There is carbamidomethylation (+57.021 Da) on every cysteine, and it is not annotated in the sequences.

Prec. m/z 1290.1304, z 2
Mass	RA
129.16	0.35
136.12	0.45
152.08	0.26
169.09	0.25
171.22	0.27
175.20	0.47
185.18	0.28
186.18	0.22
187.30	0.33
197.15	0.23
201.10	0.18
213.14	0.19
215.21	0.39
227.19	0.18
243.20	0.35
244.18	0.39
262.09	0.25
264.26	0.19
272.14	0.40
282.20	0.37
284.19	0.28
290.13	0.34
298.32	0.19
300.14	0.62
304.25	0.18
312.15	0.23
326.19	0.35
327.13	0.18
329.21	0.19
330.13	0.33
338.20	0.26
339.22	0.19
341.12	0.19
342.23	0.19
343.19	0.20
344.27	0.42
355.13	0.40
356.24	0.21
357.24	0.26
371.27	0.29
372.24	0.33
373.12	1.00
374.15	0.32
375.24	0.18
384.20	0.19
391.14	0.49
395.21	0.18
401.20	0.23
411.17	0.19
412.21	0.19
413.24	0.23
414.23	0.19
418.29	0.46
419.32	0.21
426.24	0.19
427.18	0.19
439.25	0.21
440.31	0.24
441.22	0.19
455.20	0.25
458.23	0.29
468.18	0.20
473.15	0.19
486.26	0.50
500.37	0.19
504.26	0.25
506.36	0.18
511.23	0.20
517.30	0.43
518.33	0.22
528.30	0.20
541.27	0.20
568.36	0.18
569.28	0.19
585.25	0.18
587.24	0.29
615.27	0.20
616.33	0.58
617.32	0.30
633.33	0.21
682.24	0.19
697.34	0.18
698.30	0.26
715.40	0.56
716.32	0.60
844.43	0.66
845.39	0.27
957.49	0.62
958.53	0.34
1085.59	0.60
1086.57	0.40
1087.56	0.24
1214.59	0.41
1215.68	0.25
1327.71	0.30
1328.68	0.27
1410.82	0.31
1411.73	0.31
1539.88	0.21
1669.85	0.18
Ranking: {"ECTLETLEEM(ox)LEKLEVVVNER": "99%"}
Mods: oxidation on M10
Bonds covered: 15 of 20
Species: Escherichia coli
Observed mass: 2578.246 Da
Peaks accounted for:
mz,ion
373.12,b3-H2O
844.43,y7
957.49,y8
1085.59,y9
716.32,b6-H2O
616.33,y5
715.40,y6
486.26,b4-H2O
391.14,b3
175.20,y1
418.29,y3
517.30,y4
1214.59,y10
1086.57,y9 M+1
272.14,b2-H2O
290.13,b2
958.53,y8 M+1
374.15,b3-H2O M+1
617.32,y5 M+1
1327.71,y11
1328.68,y11 M+1
845.39,y7 M+1
504.26,b4
262.09,a2
1215.68,y10 M+1
401.20,y3-NH3
633.33,b5
615.27,b5-H2O
304.25,y2

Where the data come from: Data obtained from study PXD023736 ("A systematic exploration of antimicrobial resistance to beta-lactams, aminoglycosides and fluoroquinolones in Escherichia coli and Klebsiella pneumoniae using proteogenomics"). The sample material stems from Escherichia coli. Proteins were cut into peptides with trypsin. Fragmentation was carried out by HCD, with Orbitrap Fusion Lumos as the instrument. Fragment m/z values are accurate only to about 0.5.